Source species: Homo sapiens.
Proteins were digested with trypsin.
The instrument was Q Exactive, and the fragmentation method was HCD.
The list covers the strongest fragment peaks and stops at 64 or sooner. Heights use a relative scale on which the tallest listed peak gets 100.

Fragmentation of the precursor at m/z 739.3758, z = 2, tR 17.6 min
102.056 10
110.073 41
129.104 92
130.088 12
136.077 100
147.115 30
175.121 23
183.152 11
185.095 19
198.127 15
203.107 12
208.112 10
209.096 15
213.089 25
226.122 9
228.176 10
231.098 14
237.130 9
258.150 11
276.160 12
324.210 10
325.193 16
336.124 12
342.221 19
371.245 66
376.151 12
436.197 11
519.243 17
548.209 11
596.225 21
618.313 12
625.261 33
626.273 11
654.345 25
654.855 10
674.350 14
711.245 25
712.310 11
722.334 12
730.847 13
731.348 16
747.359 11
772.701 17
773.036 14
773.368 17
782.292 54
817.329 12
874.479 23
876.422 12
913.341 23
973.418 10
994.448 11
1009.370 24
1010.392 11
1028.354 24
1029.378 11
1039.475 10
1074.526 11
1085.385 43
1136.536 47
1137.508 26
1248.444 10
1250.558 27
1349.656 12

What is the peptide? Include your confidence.
KVNPYEEVDQEK (prob. 0.99)

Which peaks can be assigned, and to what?
102.056 -> E immonium, 129.104 -> y(1)-H2O, 130.088 -> y(1)-NH3, 136.077 -> Y immonium, 147.115 -> y(1), 228.176 -> b(2), 258.150 -> y(2)-H2O, 276.160 -> y(2), 324.210 -> b(3)-H2O, 325.193 -> b(3)-NH3, 342.221 -> b(3), 519.243 -> y(4), 618.313 -> y(5), 730.847 -> parent-NH3²⁺, 731.348 -> parent-NH3²⁺ iso1, 747.359 -> y(6), 876.422 -> y(7), 1039.475 -> y(8), 1074.526 -> b(9), 1136.536 -> y(9), 1250.558 -> y(10), 1349.656 -> y(11)

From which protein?
Mitochondrial genome maintenance exonuclease 1 (MGME1, Q9BQP7), residues 40 to 51.